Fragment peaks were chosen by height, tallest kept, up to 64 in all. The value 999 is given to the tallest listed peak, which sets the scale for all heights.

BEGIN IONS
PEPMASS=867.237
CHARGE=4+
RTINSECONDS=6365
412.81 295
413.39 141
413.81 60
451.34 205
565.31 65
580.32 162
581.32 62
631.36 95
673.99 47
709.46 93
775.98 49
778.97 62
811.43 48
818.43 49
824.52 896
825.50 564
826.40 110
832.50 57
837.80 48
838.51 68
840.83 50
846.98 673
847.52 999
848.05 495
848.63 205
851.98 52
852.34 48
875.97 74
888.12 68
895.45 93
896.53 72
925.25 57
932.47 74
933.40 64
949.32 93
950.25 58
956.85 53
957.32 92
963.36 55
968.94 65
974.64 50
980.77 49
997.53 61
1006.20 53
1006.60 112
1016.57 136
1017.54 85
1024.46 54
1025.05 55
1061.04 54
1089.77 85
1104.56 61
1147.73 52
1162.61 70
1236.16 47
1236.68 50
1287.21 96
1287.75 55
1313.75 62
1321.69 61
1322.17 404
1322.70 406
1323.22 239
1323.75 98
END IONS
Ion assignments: 451.34 y1 +K[TMTpro], 580.32 y2 +E, 824.52 y4 +PF, 412.81 y4^2, 895.45 y5 +A, 818.43 b5, 1147.73 b8 +ESI, 847.52 b10^2 +IK[TMTpro], 1322.17 b18^2, 709.46 y3-18, 1016.57 b7-18, 1006.60 a7, 581.32 y2 13C, 825.50 y4 13C, 1017.54 b7-18 13C
Proposed peptide: [TMTpro]-VLSVDESIIK[TMTpro]PEQEFFTAPFEK[TMTpro] - confident
Monoisotopic mass: 3464.9265 Da
Cleavages seen: 7 of 21

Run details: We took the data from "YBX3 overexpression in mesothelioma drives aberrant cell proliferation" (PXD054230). Species: Homo sapiens. Recorded for this sample: material: cultured cells; mixed conditions: mesothelioma patient-derived cell lines 7T, 8T, 13T and healthy primary control cells. The digest was prepared with trypsin. The mass spectrometer used was Orbitrap Fusion Lumos, with CID as the fragmentation method. Low-resolution MS/MS; allow 0.5 m/z on fragment masses.